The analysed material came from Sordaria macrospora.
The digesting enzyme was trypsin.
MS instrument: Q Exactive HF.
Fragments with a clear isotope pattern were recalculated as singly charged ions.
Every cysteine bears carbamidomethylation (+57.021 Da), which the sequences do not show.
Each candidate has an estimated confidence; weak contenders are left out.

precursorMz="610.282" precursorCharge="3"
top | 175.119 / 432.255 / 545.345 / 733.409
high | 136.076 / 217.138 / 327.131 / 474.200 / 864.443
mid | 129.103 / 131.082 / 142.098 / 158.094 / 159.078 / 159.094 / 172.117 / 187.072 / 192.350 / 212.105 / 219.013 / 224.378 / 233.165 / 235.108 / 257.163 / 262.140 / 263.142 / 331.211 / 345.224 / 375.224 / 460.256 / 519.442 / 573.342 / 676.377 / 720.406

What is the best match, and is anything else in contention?
1) GTFGEPNDFMGMISAVR [0.99]

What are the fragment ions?
131.08 = a2+; 158.09 = y1-NH3+; 159.08 = b2+; 175.12 = y1+; 187.07 = GE internal; 212.11 = PN internal; 257.16 = y2-NH3+; 327.13 = PND internal; 345.22 = y3+; 432.26 = y4+; 474.20 = b5-H2O+; 545.35 = y5+; 676.38 = y6+; 733.41 = y7+; 864.44 = y8+